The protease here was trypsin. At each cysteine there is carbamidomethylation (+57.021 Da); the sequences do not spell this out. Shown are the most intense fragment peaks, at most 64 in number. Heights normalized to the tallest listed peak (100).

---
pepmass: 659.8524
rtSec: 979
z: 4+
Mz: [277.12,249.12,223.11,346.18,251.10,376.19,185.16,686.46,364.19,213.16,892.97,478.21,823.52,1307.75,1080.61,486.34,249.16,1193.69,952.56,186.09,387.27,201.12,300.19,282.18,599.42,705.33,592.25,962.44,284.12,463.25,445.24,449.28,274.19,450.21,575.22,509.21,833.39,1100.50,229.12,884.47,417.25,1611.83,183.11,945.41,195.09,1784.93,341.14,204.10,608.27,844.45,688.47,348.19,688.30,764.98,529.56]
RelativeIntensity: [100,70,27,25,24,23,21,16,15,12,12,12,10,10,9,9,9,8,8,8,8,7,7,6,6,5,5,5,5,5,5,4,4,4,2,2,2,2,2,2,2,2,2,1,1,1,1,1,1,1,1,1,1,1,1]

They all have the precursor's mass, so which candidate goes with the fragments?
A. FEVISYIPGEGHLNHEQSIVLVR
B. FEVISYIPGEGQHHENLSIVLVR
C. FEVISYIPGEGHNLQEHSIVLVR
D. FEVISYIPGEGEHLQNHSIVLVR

The answer is FEVISYIPGEGHNLQEHSIVLVR, option C. b and y ions matched to peaks: 12 for A, 10 for B, 15 for C and 11 for D.

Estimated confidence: high
Peak identities: 274.19 y2, 387.27 y3, 486.34 y4, 599.42 y5, 686.46 y6, 823.52 y7, 952.56 y8, 1080.61 y9, 1193.69 y10, 1307.75 y11, 844.45 y15^2+, 1784.93 y16, 892.97 y16^2+, 277.12 b2, 376.19 b3, 884.47 y16-NH3^2+, 249.12 a2, 348.19 a3, 183.11 int IS-H2O, 185.16 int VI-CO, 195.09 int GH, 201.12 int IS, 213.16 int VI, 223.11 int SY-CO, 229.12 int EV, 251.10 int SY, 282.18 int VIS-H2O, 284.12 int PGE, 300.19 int VIS, 341.14 int PGEG, 346.18 int ISY-H2O, 364.19 int ISY, 463.25 int VISY, 478.21 int PGEGH, 592.25 int PGEGHN